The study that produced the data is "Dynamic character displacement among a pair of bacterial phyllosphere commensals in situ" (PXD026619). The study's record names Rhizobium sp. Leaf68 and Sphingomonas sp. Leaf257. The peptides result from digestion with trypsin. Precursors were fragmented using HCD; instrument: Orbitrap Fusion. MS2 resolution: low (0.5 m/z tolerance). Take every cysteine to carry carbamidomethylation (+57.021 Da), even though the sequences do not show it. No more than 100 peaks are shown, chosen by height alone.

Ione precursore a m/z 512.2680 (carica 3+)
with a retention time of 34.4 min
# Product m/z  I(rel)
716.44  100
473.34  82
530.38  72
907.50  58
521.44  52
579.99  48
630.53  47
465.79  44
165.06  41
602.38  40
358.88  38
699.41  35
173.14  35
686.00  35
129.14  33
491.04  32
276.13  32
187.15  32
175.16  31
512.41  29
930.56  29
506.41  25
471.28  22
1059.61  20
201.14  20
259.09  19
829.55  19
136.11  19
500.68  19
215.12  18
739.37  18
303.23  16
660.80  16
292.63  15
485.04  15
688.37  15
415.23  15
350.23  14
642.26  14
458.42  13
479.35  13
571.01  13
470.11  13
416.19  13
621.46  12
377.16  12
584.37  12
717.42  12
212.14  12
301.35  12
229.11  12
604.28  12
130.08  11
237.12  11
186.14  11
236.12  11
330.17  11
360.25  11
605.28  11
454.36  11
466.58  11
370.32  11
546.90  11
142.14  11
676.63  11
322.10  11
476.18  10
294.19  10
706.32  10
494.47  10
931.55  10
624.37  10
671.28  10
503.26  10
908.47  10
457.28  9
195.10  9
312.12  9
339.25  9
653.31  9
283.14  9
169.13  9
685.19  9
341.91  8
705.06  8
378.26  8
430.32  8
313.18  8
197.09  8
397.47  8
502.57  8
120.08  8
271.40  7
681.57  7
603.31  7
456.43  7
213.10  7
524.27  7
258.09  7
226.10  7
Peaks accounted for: [(175.16, "y1 +R"), (303.23, "y2 +K"), (473.34, "y4 +GL"), (602.38, "y5 +E"), (716.44, "y6 +N"), (358.88, "y6^2+"), (829.55, "y7 +L"), (415.23, "y7^2+"), (930.56, "y8 +T"), (465.79, "y8^2+"), (1059.61, "y9 +E"), (530.38, "y9^2+"), (579.99, "y10^2+ +V"), (630.53, "y11^2+ +T"), (276.13, "b2 +M[+15.9949]Q"), (377.16, "b3 +T"), (476.18, "b4 +V"), (706.32, "b6 +ET"), (456.43, "y4-NH3"), (584.37, "y5-H2O"), (258.09, "b2-H2O"), (259.09, "b2-NH3"), (120.08, "a1"), (506.41, "parent-H2O^3+"), (603.31, "y5 isotope"), (717.42, "y6 isotope"), (931.55, "y8 isotope")]
Proposed peptide: M[+15.9949]QTVETLNEGLKR, 0.99
PTMs: oxidation on M1
Chemical formula: C63H111N19O23S
Monoisotopic mass: 1533.7821 Da
Mass error: +0.1 ppm
Matched intensity: 41%
Bond coverage: 10 of 12
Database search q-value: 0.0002
Measured neutral mass: 1533.782 Da
Order not fixed by the main ion series: M1-Q2, G10-L11